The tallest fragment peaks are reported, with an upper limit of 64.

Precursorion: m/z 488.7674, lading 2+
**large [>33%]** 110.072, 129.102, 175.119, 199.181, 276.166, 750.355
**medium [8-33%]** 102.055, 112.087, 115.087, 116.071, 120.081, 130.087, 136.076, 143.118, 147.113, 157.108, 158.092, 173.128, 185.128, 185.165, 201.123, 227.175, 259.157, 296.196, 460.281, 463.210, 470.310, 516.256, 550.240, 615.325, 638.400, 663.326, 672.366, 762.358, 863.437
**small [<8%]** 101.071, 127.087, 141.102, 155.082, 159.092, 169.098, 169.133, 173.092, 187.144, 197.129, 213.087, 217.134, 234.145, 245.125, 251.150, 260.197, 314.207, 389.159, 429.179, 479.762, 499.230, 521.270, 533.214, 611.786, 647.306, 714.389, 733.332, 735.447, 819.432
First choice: IISISGC(cam)AR [near certain, 99%]
Modifications: carbamidomethylation on C7
Elemental formula: C40H73N13O13S
Mass error: +3.2 ppm
Intensity explained: 41%
Bonds covered: 6 of 8
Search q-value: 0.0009
From protein: Homoserine O-acetyltransferase (NCU00536, Q7SDK8)
Precursor neutral mass: 975.520 Da
Residues the ladder does not order: G6-A8
Explained peaks:
- y7, 750.355
- a2, 199.181
- y1, 175.119
- y5, 550.240
- y1-NH3, 158.092
- b2, 227.175
- y6, 663.326
- imm R-NH3, 112.087
- b3-H2O, 296.196
- y4, 463.210
- y1-H2O, 157.108
- y8, 863.437
- y5-NH3, 533.214
- prec-H2O++, 479.762
- y7-NH3, 733.332
- b3, 314.207
- y3-NH3, 389.159

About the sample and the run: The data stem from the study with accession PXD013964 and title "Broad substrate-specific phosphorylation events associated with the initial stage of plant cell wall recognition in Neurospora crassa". The biological material was derived from Neurospora crassa. Sample conditions: strain: FGSC 2489; genotype: wild type; medium: Vogel's salts, pre-grown on 2% sucrose; treatment: glucomannodextrins; dose: 2 mM; time: 2 minute. Proteins were proteolysed with trypsin. Source instrument: Q Exactive.